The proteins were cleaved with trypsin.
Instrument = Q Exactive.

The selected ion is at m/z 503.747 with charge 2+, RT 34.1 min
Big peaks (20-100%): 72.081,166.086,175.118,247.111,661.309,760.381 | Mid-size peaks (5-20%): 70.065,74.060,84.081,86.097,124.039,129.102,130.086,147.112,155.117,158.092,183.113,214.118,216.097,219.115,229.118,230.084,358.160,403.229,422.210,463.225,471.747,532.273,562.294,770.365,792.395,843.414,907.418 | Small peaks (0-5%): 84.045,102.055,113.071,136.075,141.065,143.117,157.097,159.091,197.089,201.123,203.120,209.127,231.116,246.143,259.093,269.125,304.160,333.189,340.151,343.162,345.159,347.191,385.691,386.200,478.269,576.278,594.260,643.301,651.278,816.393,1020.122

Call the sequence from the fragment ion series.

In neutral form, the 2+ precursor at m/z 503.747 has a mass of 1005.479 Da.

y ladder, read from the C-terminal end, beginning with water plus a proton (19.018):
y1 175.118: +156.100 = R
y2 304.160: +129.042 = E
y3 403.229: +99.069 = V
y4 532.273: +129.044 = E
y5 661.309: +129.036 = E
y6 760.381: +99.072 = V
y7 907.418: +147.037 = M(+15.99)
Subtract the last y ion from the whole peptide (MH+): 99.07 = V

The matching peptide is VM(+15.99)VEEVER; 1005.480 Da is its calculated mass.

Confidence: near certain, 99%
Explained peaks: 175.118: y_1, 304.160: y_2, 403.229: y_3, 532.273: y_4, 661.309: y_5, 760.381: y_6, 907.418: y_7, 247.111: b_2, 158.092: y_1-NH3, 386.200: y_3-NH3, 643.301: y_5-H2O, 843.414: y_7-CH4SO, 183.113: b_2-CH4SO, 219.115: a_2, 471.747: precursor-CH4SO++, 201.123: VE-CO internal, 229.118: VE internal, 259.093: EE internal, 340.151: VEE-H2O internal, 358.160: VEE internal, 72.081: Imm-V, 84.045: Imm-E-H2O, 102.055: Imm-E